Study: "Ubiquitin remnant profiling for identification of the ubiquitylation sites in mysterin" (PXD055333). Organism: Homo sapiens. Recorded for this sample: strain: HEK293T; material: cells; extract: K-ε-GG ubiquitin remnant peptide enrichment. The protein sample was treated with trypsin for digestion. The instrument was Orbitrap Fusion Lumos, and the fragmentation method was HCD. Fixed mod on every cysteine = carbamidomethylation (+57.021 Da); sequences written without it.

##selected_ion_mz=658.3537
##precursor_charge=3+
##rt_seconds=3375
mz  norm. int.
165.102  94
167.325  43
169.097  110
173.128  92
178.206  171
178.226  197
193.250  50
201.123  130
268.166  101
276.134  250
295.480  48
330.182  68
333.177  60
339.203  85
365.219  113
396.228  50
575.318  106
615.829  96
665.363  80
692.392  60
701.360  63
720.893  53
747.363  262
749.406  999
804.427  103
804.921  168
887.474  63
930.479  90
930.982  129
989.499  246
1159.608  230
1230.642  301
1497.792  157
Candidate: ISFQPAVAGIK(gg)GDK(gg)ADK
Conf.: likely, 80%
Observed mass: 1972.039 Da
Peak annotations: 169.097 is internal-PA | 173.128 is a2 | 201.123 is b2 | 268.166 is internal-PAV | 276.134 is internal-FQ | 330.182 is b3-H2O | 333.177 is y3 | 339.203 is internal-PAVA | 575.318 is y4 | 615.829 is y10^2 | 665.363 is y11^2 | 747.363 is y6 | 749.406 is y13^2 | 804.427 is y14-H2O^2 | 804.921 is y14-NH3^2 | 930.479 is y16^2 | 930.982 is y16^2 13C | 989.499 is y7 | 1159.608 is y9 | 1230.642 is y10 | 1497.792 is y13